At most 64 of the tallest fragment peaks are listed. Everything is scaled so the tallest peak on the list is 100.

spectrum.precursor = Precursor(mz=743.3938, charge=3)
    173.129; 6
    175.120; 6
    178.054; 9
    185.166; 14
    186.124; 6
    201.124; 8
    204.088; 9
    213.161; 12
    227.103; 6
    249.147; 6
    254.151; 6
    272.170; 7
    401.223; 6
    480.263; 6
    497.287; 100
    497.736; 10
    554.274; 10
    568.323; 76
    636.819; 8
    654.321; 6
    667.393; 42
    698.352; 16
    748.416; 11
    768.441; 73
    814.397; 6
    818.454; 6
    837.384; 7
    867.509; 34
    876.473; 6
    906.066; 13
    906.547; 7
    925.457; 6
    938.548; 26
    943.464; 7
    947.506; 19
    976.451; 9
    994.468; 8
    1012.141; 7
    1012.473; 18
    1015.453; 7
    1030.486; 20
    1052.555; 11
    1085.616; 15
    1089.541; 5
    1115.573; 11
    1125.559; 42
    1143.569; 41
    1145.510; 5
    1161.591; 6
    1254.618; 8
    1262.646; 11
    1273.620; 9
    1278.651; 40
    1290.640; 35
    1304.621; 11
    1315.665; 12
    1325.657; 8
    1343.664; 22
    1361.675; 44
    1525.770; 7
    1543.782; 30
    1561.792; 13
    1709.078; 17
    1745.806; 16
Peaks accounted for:
175.120  y1 +R
497.287  y5
249.147  y5++
568.323  y6 +A
667.393  y7 +V
768.441  y8 +T
867.509  y9 +V
938.548  y10 +A
1085.616  y11 +F
1030.486  b11
1143.569  b12 +L
1290.640  b13 +F
1361.675  b14 +A
1561.792  b16 +VT
480.263  y5-NH3
1012.473  b11-H2O
1125.559  b12-H2O
1273.620  b13-NH3
636.819  b13-H2O++
1343.664  b14-H2O
1543.782  b16-H2O
1115.573  a12
1262.646  a13
173.129  SL-CO internal
201.124  SL internal
Possible sequences:
* EAAGK(cam)SSGPTSLFAVTVAPPGAR [very weak, 25%]
* anything else [moderate, 75%]
Neutral mass: 2227.160 Da

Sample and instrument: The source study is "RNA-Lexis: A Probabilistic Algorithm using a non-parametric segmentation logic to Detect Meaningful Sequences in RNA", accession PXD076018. The origin of the sample is Homo sapiens. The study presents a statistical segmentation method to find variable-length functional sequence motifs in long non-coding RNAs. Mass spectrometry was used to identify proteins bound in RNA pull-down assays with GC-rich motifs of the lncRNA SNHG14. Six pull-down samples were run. Proteins were subjected to digestion with trypsin. Spectra were acquired on Orbitrap Exploris 480. These are deconvoluted peaks, so an ion of higher charge, the precursor included, can appear at its 1+ m/z.